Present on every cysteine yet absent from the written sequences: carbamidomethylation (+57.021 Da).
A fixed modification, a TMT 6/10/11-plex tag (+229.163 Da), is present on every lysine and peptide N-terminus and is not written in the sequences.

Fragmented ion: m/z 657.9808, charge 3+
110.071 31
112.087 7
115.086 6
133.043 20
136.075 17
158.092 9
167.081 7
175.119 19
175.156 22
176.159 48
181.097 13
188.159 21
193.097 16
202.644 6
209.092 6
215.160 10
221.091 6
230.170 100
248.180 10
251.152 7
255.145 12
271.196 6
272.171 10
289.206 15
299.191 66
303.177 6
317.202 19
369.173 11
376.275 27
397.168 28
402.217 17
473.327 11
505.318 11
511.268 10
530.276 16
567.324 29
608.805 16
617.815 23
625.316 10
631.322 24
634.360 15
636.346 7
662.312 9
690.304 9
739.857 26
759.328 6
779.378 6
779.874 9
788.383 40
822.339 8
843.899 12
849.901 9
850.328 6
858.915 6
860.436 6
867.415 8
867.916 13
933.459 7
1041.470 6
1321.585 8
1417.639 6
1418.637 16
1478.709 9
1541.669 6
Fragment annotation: 376.275 = y1; 505.318 = y2; 634.360 = y3; 511.268 = y6(2+); 1478.709 = y11; 739.857 = y11(2+); 788.383 = y12(2+); 397.168 = b1; 933.459 = y5-NH3; 779.378 = y12-H2O(2+); 779.874 = y12-NH3(2+); 369.173 = a1; 625.316 = precursor-H3PO4(3+); 112.087 = imm(R-NH3); 133.043 = imm(C(cam)); 230.170 = tag ion
Sequence: S[+79.9663]PPSSGEACREEK, probability 98%
PTMs: phosphorylation on S1
Elemental formula: C72[13C]8H133N20[15N]2O31PS
Theoretical neutral mass: 1970.9175 Da
Precursor error: +1.6 ppm
Protein: N-alpha-acetyltransferase 10 (NAA10, P41227)
Location: 186-198
Neutral mass: 1970.921 Da

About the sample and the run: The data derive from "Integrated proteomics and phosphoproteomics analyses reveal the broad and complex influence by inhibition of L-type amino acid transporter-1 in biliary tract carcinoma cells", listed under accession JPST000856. Biological source: Homo sapiens. Sample conditions: strain: KKU-213; material: biliary tract cancer cells; extract: IMAC phosphopeptide enrichment. The protein sample was treated with trypsin for digestion. The data come from Q Exactive.